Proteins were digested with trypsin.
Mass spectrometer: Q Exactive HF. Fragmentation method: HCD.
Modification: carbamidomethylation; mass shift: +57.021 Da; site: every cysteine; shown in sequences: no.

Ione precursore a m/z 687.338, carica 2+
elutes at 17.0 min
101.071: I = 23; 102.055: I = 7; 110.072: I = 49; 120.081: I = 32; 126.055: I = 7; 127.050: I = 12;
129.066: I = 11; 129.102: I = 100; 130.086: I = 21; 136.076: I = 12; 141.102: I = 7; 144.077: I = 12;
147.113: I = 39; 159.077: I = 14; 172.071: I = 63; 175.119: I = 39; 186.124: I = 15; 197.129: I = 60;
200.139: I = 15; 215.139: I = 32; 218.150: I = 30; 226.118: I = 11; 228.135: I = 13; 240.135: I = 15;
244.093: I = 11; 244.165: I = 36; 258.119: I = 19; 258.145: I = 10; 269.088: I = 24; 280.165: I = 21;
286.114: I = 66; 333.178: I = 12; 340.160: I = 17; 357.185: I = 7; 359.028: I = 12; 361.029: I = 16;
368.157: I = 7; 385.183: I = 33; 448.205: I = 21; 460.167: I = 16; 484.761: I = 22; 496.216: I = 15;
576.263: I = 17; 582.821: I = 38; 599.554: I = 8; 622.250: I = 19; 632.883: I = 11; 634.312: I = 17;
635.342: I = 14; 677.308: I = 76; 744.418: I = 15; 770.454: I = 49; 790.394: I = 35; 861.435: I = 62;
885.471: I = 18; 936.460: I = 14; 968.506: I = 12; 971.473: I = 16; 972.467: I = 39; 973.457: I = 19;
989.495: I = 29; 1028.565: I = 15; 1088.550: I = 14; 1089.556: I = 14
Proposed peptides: {"NGNVQAITQDDAK": 0.99}
Molecular formula: C55H92N18O23
Monoisotopic mass: 1372.6583 Da
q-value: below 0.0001
Observed mass: 1372.661 Da
Stretches of unproven order: N1-G2
Fragment ions: 129.102 (y1-H2O) | 677.308 (y6) | 286.114 (b3) | 172.071 (b2) | 861.435 (y8) | 197.129 (internal-IT-H2O) | 147.113 (y1) | 972.467 (y9-NH3) | 790.394 (y7) | 385.183 (b4) | 215.139 (internal-IT) | 218.150 (y2) | 989.495 (y9) | 269.088 (b3-NH3) | 101.071 (immonium Q) | 130.086 (y1-NH3) | 448.205 (y4) | 258.119 (a3) | 576.263 (y5) | 971.473 (y9-H2O) | 460.167 (internal-TQDD) | 200.139 (y2-H2O) | 496.216 (b5-NH3) | 1089.556 (y10 13C) | 1088.550 (y10) | 228.135 (internal-VQ) | 333.178 (y3) | 144.077 (a2) | 244.093 (internal-QD) | 368.157 (b4-NH3)